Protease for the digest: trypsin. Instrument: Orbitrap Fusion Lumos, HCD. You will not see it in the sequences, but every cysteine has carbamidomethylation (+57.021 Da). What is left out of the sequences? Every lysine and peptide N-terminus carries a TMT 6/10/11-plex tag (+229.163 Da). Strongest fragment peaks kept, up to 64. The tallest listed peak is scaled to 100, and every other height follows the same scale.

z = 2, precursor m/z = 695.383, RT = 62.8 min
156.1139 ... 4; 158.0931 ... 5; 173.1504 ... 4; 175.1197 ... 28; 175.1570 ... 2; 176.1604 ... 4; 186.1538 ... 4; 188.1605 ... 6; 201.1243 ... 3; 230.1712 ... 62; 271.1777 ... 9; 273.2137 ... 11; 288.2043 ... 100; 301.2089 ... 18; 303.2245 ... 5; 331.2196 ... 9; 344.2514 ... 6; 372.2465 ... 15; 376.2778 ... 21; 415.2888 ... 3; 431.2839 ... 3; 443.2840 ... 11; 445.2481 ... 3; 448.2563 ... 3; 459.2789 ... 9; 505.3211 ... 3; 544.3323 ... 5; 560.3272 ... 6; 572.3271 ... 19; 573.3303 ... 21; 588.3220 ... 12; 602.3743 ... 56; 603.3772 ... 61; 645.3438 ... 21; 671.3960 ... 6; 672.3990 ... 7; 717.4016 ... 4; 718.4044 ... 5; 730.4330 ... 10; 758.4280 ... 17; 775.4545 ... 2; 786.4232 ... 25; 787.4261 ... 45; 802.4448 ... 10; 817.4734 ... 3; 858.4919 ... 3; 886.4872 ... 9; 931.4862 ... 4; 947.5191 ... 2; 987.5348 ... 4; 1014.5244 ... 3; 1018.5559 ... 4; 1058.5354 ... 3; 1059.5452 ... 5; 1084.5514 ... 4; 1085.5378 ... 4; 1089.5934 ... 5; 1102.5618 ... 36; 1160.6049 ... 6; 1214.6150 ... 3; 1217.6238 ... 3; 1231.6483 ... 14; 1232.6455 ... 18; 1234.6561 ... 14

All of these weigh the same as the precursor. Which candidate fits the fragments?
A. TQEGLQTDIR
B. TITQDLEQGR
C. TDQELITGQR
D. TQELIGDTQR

A, i.e. TQEGLQTDIR. Matched b and y ions stand at 13 for A, 3 for B, 3 for C and 7 for D.

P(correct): 99%
Peak annotations:
ion	m/z
y1-NH3	158.0931
y1	175.1197
cleaved tag	230.1712
y2-NH3	271.1777
y2	288.2043
a1	303.2245
b1	331.2196
a2	431.2839
b2	459.2789
a3	560.3272
b3	588.3220
b4	645.3438
a5	730.4330
b5	758.4280
y7	802.4448
a6	858.4919
b6	886.4872
y8	931.4862
b7	987.5348
y9	1059.5452
b8-H2O	1084.5514
b8-NH3	1085.5378
b8	1102.5618
Another precursor seems to contribute: AAAEVDPEK/2 at m/z 694.40, with b2 372.2465, y1 376.2778, b3 443.2840, y2 505.3211, b4 572.3271, y3 602.3743, b5 671.3960, y4 717.4016, b6 786.4232